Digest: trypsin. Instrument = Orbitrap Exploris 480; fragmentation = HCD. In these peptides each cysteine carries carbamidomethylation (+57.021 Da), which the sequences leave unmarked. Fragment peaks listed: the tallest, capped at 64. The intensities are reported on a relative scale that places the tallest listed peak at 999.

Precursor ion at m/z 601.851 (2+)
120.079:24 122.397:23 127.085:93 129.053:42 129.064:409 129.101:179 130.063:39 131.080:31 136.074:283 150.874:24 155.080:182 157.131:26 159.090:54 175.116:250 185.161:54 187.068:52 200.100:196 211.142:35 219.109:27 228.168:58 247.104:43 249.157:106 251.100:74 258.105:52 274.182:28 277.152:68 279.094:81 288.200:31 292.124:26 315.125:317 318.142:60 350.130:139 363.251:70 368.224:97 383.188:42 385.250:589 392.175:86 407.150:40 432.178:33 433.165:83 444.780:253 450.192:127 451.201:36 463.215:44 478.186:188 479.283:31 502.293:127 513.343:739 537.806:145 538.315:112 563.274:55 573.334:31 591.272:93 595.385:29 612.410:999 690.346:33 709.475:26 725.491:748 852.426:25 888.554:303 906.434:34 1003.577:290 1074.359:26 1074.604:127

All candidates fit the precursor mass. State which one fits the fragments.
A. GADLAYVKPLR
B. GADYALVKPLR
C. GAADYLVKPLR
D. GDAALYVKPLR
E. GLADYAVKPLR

Best fit: C
For the b and y ions, the match counts are 9 for A, 13 for B, 17 for C, 11 for D and 8 for E.

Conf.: 99%
Ions assigned: 612.41 is y5 | 725.49 is y6 | 513.34 is y4 | 385.25 is y3 | 129.06 is b2 | 315.13 is b4 | 888.55 is y7 | 1003.58 is y8 | 136.07 is Y immonium | 444.78 is y7++ | 175.12 is y1 | 200.10 is b3 | 478.19 is b5 | 537.81 is y9++ | 350.13 is int ADY | 450.19 is a5 | 502.29 is y8++ | 249.16 is int YL-CO | 368.22 is y3-NH3 | 591.27 is b6 | 392.18 is int DYL | 279.09 is int DY | 251.10 is int DY-CO | 363.25 is y6++ | 277.15 is int YL | 228.17 is int VK | 563.27 is a6 | 187.07 is int AD | 258.11 is int AAD | 463.22 is int ADYL | 211.14 is int PL | 573.33 is y10++ | 288.20 is y2 | 595.39 is y5-NH3